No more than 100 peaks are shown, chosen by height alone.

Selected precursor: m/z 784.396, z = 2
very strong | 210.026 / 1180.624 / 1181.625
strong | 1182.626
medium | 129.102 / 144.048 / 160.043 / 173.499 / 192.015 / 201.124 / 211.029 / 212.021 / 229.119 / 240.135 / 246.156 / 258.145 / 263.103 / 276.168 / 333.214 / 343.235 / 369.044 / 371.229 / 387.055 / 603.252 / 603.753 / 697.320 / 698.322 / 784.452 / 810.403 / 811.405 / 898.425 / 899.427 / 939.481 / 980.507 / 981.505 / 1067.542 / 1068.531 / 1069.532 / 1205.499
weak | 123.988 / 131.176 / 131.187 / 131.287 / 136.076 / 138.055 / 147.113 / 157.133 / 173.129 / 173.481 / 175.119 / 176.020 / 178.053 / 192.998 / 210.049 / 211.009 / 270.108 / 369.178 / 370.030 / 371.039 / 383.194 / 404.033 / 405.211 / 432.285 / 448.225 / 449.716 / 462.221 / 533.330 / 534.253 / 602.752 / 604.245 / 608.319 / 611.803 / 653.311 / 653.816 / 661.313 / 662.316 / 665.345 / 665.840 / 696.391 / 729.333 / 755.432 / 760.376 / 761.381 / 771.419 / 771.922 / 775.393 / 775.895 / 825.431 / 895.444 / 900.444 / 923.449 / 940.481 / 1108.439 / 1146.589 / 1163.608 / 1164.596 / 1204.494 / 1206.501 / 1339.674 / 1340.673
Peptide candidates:
1. VEGTLENEYTVSVK | 0.99
Mods: none
Formula: C68H110N16O26
Monoisotopic mass: 1566.7777 Da
Matched intensity: 15%
Source protein: Phosphoinositide 3-kinase adapter protein 1 (Pik3ap1, Q9EQ32)
Residues whose order the peaks leave open: V1-E2, G3-L5, S12-V13
Ion assignments: 1068.53 [y9], 201.12 [a2], 939.48 [y8], 258.15 [a3], 229.12 [b2], 1069.53 [y9 isotope], 333.21 [y3], 129.10 [y1-18], 1339.67 [y12], 940.48 [y8 isotope], 147.11 [y1], 1340.67 [y12 isotope], 533.33 [y5], 696.39 [y6], 825.43 [y7], 136.08 [imm Y], 775.39 [p-18^2+], 1163.61 [y10-18], 369.18 [b4-18], 432.29 [y4], 775.90 [p-18^2+ isotope], 1164.60 [y10-17]

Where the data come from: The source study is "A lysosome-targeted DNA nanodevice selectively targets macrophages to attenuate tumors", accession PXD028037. Taxon: Mus musculus. Proteins were subjected to digestion with trypsin. Instrument = Orbitrap Fusion Lumos; fragmentation = HCD.